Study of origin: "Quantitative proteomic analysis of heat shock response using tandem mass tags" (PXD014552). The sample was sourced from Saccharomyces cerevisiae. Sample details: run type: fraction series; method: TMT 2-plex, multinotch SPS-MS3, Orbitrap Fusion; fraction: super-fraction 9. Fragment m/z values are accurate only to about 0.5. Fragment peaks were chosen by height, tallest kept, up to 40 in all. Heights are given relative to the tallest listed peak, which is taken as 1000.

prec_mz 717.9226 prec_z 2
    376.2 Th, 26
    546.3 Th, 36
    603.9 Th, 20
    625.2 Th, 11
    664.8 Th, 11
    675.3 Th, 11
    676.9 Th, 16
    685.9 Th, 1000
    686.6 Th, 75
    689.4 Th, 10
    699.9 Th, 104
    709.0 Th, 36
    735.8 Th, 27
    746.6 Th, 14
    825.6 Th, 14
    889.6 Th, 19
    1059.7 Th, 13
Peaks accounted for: no assignments
Putative peptide: none found
Neutral mass: 1433.831 Da